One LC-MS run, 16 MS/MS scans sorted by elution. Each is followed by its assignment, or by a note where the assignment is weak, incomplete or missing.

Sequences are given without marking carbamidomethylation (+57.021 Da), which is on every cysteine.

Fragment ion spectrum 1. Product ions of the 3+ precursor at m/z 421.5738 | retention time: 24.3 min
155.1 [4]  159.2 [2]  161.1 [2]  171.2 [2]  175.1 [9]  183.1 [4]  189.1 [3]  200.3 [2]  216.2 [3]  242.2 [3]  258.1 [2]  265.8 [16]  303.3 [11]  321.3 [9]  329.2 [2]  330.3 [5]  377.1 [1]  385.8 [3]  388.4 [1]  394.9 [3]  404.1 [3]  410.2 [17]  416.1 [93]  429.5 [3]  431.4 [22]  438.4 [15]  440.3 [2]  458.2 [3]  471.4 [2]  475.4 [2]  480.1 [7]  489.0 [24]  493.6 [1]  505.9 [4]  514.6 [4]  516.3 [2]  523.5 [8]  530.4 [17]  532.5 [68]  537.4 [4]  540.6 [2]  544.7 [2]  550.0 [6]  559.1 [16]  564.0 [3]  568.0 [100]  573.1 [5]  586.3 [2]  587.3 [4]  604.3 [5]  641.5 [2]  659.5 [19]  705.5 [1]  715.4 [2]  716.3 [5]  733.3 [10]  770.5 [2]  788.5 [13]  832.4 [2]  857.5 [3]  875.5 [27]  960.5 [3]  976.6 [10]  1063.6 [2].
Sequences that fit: unidentified

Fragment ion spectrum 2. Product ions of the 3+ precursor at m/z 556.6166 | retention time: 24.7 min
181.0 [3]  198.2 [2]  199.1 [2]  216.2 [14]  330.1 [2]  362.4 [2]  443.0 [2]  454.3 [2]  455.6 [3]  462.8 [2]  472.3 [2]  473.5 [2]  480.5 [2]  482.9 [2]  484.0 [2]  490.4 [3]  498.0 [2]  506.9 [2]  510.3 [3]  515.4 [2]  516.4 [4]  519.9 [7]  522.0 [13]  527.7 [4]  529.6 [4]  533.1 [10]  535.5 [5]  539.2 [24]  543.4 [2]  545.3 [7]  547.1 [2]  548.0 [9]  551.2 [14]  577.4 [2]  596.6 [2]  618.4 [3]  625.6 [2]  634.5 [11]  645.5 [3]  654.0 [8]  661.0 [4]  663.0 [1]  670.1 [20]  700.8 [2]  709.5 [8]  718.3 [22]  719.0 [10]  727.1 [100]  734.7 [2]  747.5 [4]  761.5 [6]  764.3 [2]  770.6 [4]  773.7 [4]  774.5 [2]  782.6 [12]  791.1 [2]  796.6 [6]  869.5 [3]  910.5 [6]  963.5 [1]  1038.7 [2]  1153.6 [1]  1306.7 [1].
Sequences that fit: no confident match

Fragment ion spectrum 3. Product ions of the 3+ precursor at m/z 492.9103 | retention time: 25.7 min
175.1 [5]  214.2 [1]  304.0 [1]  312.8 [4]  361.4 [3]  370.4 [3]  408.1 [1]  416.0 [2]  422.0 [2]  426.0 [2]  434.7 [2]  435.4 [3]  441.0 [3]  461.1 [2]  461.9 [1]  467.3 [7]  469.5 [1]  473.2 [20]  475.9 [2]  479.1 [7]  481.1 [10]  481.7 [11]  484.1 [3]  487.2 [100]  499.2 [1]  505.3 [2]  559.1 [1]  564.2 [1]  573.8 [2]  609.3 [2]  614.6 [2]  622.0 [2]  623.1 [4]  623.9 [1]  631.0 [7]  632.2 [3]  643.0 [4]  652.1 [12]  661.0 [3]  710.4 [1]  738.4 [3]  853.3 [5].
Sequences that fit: unknown

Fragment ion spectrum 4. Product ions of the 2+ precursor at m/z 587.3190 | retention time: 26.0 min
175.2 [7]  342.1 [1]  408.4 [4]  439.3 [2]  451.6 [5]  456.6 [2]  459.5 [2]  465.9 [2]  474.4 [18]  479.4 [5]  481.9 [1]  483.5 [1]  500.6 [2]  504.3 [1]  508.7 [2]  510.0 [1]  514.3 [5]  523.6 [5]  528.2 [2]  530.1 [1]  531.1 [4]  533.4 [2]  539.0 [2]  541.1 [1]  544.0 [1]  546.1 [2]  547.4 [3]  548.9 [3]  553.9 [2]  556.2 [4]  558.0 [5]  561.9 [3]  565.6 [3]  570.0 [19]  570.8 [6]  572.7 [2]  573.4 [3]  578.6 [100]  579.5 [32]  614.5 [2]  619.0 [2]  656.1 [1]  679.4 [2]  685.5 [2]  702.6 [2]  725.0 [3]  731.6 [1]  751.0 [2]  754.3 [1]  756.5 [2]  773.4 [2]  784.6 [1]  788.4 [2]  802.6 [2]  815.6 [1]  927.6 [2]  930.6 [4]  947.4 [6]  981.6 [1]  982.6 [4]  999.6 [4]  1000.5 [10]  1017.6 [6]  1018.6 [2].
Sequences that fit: unassigned

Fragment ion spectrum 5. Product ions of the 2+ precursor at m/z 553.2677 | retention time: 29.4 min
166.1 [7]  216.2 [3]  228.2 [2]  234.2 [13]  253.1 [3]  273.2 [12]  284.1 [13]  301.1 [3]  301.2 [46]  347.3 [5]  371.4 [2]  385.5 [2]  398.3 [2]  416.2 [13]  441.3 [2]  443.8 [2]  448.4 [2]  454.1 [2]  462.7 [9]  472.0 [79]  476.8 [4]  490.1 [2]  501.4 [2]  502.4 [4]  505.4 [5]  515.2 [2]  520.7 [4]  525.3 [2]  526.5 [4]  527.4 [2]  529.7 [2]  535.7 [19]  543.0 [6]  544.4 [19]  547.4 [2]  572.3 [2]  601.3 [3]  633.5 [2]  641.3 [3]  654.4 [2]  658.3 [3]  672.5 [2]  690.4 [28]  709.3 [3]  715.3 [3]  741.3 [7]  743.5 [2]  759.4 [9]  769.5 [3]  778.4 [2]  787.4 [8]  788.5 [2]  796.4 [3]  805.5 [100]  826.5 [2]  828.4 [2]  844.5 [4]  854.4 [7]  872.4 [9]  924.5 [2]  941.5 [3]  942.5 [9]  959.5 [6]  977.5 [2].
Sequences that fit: no reliable match

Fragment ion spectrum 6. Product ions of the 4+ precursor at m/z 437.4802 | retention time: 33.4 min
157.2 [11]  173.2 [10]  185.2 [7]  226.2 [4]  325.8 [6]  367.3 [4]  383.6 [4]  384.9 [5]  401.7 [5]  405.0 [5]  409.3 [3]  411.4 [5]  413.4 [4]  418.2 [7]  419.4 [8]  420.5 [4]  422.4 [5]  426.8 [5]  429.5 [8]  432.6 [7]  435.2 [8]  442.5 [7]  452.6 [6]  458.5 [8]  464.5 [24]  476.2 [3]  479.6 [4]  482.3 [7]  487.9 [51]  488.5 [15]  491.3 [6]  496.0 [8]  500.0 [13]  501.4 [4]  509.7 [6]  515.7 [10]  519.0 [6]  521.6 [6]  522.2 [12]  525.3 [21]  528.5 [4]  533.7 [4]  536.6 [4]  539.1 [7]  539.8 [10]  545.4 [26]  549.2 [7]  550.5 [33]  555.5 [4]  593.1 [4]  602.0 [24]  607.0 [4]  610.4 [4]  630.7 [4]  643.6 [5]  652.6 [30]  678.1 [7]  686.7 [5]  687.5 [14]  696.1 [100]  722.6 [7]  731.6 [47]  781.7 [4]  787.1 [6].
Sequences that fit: no peptide assigned

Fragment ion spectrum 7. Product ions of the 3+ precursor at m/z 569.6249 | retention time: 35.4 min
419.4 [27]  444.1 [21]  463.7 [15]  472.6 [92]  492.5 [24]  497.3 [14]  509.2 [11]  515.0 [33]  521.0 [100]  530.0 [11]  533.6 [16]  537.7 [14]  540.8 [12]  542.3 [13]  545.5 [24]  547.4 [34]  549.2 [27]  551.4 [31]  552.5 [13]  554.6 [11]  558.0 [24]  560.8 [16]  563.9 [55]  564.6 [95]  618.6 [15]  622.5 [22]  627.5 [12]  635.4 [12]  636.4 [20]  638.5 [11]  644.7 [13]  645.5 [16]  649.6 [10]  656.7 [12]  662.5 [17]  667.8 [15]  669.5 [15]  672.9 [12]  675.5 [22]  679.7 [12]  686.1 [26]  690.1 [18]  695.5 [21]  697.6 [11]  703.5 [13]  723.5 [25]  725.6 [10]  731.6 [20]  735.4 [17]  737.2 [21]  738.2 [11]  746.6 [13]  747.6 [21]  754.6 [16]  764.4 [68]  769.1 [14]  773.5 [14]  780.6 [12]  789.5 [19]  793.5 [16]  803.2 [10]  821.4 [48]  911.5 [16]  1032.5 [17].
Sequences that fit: unassigned

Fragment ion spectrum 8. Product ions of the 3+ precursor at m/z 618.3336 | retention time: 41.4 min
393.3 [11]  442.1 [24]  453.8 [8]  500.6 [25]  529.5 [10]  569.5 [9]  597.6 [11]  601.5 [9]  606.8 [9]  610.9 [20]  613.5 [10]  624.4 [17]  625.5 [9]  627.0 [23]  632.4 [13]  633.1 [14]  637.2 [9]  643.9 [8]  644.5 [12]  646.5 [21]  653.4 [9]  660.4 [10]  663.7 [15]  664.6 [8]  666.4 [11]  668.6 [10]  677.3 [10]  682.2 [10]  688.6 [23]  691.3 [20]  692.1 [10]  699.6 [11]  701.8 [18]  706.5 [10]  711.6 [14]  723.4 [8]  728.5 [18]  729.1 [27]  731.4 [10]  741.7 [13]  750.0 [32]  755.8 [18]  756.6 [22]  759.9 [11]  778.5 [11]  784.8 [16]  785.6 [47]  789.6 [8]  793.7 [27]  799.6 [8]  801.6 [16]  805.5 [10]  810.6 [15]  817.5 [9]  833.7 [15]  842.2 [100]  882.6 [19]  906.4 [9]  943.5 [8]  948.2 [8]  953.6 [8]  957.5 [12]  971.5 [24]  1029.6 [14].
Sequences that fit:
* AVNLENRSSPPPIRTTT [99%]
Error: -0.7 ppm
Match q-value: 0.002
Ion assignments: y8++ at 442.1 | y11++ at 606.8 | b6-NH3 at 624.4 | b6-NH3 isotope at 625.5 | y6 or b13++ at 688.6 | y13++ at 728.5 | y7 at 785.6 | y15++ at 842.2 | y8 at 882.6 | b9 at 971.5

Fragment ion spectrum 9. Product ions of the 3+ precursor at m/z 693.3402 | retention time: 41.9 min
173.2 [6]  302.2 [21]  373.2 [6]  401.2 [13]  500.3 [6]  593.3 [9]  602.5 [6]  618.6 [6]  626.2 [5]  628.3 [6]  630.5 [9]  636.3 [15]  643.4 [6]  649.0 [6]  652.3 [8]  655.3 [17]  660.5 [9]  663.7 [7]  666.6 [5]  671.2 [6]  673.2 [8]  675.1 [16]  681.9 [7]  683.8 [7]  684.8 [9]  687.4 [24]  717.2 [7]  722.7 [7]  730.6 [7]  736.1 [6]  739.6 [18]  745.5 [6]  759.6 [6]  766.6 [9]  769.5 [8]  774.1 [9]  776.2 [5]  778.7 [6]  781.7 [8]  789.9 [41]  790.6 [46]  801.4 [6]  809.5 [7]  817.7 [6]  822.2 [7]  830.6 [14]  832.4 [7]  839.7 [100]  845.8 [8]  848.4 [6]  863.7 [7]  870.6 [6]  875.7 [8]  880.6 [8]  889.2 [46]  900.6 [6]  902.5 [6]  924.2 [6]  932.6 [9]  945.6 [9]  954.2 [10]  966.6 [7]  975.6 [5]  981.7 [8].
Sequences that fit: unassigned

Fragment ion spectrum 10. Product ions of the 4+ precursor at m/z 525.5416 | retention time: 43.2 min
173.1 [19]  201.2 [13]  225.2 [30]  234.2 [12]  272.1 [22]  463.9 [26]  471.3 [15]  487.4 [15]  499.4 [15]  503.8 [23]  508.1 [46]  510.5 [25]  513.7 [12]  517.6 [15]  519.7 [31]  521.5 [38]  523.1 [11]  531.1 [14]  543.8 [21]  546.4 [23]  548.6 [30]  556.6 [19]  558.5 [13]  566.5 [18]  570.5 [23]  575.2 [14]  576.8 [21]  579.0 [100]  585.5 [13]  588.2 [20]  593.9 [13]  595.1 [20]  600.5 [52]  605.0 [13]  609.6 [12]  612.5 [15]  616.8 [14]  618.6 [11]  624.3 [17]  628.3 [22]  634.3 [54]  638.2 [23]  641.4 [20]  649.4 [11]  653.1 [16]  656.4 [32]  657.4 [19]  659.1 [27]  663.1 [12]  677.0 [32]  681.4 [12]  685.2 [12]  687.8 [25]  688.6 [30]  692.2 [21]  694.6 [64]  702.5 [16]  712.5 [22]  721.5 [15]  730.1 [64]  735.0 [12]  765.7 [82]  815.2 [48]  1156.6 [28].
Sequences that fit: unassigned

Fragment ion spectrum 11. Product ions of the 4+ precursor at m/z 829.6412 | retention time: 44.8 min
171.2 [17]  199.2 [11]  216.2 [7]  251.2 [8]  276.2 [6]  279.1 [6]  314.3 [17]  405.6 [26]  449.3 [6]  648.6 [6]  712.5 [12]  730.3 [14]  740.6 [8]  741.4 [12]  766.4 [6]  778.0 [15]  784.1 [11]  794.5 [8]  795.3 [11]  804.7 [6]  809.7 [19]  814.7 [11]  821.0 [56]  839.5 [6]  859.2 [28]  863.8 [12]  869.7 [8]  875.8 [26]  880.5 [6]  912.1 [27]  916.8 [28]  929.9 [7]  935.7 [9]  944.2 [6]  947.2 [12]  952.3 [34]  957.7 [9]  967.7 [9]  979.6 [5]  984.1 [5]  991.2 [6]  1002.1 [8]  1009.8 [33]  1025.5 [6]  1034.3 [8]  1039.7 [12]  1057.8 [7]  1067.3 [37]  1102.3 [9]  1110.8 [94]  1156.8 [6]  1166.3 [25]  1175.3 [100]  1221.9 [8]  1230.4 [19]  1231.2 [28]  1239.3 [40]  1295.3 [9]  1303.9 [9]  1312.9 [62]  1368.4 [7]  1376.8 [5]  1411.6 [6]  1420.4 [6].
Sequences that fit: not identified

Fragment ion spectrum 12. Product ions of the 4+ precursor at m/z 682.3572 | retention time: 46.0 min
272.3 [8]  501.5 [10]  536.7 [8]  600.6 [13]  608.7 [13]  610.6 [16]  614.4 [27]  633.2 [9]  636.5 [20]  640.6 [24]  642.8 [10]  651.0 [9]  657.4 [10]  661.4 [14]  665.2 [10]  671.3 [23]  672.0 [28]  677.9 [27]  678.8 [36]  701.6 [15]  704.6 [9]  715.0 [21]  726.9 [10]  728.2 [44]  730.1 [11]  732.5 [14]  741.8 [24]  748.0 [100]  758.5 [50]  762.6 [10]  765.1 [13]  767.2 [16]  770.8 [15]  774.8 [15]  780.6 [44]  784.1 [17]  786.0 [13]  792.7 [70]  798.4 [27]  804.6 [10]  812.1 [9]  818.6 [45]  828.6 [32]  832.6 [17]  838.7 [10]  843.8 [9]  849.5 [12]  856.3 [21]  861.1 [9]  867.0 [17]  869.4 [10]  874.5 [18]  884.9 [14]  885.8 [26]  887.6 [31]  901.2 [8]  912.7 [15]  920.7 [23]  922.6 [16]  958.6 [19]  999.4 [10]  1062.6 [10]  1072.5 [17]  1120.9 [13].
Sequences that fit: no reliable match

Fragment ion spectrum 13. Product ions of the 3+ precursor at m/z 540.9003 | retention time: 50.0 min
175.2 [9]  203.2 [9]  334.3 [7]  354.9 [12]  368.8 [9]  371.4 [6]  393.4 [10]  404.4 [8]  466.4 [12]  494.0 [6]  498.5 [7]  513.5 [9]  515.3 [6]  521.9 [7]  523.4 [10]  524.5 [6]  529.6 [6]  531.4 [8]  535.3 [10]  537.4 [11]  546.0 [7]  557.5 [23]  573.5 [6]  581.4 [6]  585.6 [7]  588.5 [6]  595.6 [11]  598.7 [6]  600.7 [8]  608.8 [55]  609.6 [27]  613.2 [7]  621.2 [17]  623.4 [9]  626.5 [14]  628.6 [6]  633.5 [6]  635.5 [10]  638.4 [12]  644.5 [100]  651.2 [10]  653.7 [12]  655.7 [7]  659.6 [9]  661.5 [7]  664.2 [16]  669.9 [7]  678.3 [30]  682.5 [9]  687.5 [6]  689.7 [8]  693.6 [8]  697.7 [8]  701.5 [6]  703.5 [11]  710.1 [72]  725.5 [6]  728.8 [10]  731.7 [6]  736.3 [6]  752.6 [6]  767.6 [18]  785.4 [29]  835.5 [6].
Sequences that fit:
* SDMAMSRGFGDSFGR [98%]
Error: -1.8 ppm
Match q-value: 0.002
Ion assignments: y1 at 175.2 | b2 at 203.2 | b3 at 334.3 | y7++ at 393.4 | y4 at 466.4 | prec-H2O+++ at 535.3 | y5 at 581.4 | y11++ at 608.8 | b6 at 623.4 | y6 at 638.4 | y12++ at 644.5 | y13++ at 710.1 | y14++ at 767.6 | y7 at 785.4

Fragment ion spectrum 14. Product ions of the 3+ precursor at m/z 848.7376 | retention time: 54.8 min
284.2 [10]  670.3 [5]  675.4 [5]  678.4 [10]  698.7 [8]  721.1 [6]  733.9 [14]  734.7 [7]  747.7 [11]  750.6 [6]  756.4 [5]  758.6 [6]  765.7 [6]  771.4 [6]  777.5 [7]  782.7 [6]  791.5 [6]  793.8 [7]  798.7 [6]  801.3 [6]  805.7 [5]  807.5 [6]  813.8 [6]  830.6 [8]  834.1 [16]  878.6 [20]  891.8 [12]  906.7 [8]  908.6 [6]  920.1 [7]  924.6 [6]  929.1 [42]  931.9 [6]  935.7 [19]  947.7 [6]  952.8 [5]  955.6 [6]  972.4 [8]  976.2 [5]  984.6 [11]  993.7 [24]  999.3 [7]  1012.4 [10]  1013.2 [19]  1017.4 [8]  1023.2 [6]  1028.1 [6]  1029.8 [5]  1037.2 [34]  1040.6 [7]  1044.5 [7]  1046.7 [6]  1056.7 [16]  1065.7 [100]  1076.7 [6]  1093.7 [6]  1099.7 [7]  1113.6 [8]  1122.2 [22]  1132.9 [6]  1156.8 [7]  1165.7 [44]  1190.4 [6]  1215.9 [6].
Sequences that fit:
* LTSLGSETSSDATAAYQELCRQR [99%]
Error: -0.5 ppm
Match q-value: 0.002
Ion assignments: b3-H2O at 284.2 | b7-H2O at 670.3 | y12++ at 733.9 | y13++ at 791.5 | y15++ at 878.6 | b18++ at 906.7 | y16++ at 929.1 | y17-H2O++ at 984.6 | y17++ at 993.7 | y18++ at 1037.2 | y19-H2O++ at 1056.7 | y19++ at 1065.7 | y20++ at 1122.2 | y21++ at 1165.7

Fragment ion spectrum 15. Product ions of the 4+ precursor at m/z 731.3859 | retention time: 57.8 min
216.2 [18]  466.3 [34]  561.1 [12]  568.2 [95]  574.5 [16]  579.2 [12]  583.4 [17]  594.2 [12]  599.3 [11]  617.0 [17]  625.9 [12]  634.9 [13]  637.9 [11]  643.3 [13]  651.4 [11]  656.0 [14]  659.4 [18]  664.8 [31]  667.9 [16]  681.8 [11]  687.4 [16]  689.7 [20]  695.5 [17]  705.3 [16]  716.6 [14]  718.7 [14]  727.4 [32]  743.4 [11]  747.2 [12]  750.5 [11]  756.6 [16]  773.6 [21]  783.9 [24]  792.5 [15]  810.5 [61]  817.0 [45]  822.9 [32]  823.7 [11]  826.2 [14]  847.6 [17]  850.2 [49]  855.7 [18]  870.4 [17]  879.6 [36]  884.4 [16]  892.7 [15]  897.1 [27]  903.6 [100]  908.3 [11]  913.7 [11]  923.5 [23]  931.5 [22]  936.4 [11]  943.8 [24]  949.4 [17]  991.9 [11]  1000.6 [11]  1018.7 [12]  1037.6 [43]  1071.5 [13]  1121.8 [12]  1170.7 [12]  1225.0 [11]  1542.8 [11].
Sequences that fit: unassigned

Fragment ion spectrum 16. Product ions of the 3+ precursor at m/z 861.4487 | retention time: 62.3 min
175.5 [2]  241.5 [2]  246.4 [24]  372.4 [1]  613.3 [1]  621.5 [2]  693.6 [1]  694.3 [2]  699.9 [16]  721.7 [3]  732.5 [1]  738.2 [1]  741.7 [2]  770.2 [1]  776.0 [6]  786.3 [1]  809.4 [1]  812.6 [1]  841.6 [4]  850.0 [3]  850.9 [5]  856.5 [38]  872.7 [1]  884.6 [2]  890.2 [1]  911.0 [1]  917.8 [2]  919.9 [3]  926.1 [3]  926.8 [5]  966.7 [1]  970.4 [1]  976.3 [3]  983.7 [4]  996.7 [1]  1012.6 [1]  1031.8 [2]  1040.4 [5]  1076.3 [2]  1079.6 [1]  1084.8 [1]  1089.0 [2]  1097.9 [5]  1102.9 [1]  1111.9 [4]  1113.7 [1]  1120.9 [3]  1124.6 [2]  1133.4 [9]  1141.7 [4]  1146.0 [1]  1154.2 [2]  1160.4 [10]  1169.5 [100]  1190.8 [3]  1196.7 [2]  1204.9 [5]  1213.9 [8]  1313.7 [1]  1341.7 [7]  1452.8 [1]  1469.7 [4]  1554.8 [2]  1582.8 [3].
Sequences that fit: unidentified

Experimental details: The analysed material came from Pogona vitticeps. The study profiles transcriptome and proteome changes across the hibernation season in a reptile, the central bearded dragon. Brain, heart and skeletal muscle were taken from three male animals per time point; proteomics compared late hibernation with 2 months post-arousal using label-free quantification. Proteins were digested with trypsin. Spectra were acquired on Orbitrap Fusion Lumos. MS2 resolution: low (0.5 m/z tolerance).